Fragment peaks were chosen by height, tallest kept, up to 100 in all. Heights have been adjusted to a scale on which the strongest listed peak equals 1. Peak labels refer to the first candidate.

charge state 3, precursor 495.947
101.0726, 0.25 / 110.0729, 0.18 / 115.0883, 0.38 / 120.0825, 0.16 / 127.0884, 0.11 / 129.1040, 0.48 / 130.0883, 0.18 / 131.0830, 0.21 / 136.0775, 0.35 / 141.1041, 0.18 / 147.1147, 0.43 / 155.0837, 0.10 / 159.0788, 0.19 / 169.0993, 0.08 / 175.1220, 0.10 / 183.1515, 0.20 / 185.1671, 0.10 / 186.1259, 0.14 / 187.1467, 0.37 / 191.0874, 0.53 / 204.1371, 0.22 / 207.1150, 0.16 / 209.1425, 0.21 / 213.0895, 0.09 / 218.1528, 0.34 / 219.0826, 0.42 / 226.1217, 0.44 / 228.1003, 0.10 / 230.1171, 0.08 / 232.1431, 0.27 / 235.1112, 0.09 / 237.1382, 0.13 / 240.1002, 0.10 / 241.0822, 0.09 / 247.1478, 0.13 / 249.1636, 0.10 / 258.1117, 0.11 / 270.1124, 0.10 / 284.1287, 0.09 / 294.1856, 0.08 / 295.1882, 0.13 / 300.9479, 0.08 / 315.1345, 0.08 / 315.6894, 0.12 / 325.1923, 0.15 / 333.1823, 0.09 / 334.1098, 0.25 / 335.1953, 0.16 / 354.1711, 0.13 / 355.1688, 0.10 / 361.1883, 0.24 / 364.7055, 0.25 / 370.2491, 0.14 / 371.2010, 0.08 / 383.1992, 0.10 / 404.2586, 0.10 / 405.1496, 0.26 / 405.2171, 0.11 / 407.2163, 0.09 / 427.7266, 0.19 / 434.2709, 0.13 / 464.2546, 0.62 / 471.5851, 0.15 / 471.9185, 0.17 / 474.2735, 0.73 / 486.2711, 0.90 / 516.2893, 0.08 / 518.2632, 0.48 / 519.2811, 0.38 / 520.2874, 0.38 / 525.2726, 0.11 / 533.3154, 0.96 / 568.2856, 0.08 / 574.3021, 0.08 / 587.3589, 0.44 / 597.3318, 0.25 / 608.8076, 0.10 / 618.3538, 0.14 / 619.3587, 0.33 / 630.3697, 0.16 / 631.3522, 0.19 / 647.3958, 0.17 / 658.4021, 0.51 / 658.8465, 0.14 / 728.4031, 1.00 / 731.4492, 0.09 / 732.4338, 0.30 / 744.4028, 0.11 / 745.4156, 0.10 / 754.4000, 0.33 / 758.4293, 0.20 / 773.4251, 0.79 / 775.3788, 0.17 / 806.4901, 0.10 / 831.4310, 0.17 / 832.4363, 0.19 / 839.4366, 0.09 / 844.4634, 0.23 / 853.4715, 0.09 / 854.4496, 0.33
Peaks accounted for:
* 147.11 = y1
* 204.14 = y2
* 333.18 = y3
* 518.26 = y5
* 631.35 = y6
* 728.40 = y7
* 364.71 = y7 2+
* 370.25 = b3
* 533.32 = b4
* 630.37 = b5
* 315.69 = b5 2+
* 758.43 = b6
* 129.10 = y1-H2O
* 130.09 = y1-NH3
* 186.13 = y2-H2O
* 839.44 = y8-NH3
* 120.08 = b2-H2O 2+
* 516.29 = b4-NH3
* 371.20 = b6-NH3 2+
* 240.10 = int(AEG-H2O)
* 258.11 = int(AEG)
* 315.13 = int(NAE)
* 325.19 = int(PIN)
* 405.22 = int(QLY)
* 525.27 = int(PINAE)
* 101.07 = imm. Q
* 136.08 = imm. Y
Sequence: KQLYPQPINAEGK - 99%
Bond coverage: 9 of 12; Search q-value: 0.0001; Residues the ladder does not order: K1-L3, N9-A10
Likely also present: M(+15.99)ADAIIEGR/2 at m/z 496.25, with y1 175.12, b2 219.08, y2 232.14, b3 334.11, y3 361.19, b4 405.15, y4 474.27, y5 587.36, y6 658.40, y7 773.43, y8 844.46

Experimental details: Experimental condition: material: bacterial cells; medium: meat simulation medium; time: exponential growth phase. Peptides were generated by digestion with trypsin. Mass spectrometer: Q Exactive HF-X. Fragmentation method: HCD.